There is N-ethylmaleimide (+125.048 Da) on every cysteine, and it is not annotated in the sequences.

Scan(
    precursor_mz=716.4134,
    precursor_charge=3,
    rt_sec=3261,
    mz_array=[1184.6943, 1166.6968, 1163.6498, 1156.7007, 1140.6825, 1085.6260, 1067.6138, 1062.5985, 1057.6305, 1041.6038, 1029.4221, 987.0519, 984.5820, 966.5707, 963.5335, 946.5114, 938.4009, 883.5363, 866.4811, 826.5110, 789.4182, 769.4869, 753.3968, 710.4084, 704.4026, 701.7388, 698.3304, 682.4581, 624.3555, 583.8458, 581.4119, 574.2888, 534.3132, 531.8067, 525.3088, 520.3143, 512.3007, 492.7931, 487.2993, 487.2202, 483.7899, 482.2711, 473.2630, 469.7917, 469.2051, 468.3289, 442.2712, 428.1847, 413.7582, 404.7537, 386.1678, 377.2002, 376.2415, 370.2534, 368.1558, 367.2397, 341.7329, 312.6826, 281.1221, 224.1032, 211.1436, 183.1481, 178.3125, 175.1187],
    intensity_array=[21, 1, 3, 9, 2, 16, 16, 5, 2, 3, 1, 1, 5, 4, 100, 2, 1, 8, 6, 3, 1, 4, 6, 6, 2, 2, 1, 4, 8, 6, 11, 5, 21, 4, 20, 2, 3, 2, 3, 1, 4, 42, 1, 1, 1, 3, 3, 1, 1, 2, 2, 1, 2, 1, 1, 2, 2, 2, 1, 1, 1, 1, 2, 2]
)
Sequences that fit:
1. RVVLITSGGTTVPLEHNVVR (0.99)
PTMs: none
Molecular formula: C94H163N29O28
Calculated mass: 2146.2222 Da
Error: -1.8 ppm
Matched intensity: 85%
Bond coverage: 14 of 19
Order not shown by the fragments: R1-L4, N17-V19
Peak assignments: 175.1187 [y1] | 183.1481 [PL-CO internal] | 211.1436 [PL internal] | 312.6826 [y5²⁺] | 341.7329 [b6²⁺] | 376.2415 [b7-H2O²⁺] | 377.2002 [y6²⁺] | 404.7537 [b8-H2O²⁺] | 413.7582 [b8²⁺] | 442.2712 [b9²⁺] | 468.3289 [b4] | 473.2630 [y8-H2O²⁺] | 482.2711 [y8²⁺] | 483.7899 [b10-H2O²⁺] | 487.2993 [y4] | 492.7931 [b10²⁺] | 531.8067 [y9²⁺] | 534.3132 [b11-H2O²⁺] | 581.4119 [b5] | 583.8458 [b12-H2O²⁺] | 624.3555 [y5] | 682.4581 [b6] | 710.4084 [parent-H2O³⁺] | 753.3968 [y6] | 769.4869 [b7] | 826.5110 [b8] | 866.4811 [y7] | 883.5363 [b9] | 946.5114 [y8-NH3] | 963.5335 [y8] | 966.5707 [b10-H2O] | 984.5820 [b10] | 987.0519 [b19²⁺] | 1057.6305 [a11] | 1062.5985 [y9] | 1067.6138 [b11-H2O] | 1085.6260 [b11] | 1156.7007 [a12] | 1163.6498 [y10] | 1166.6968 [b12-H2O] | 1184.6943 [b12]

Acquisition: The study's record names Yarrowia lipolytica and Rhodotorula toruloides. Sample details: strain: IFO0880; material: cells; method: label-free data-dependent acquisition, Orbitrap Fusion Lumos. Protease for the digest: trypsin. Fragmentation technique: HCD.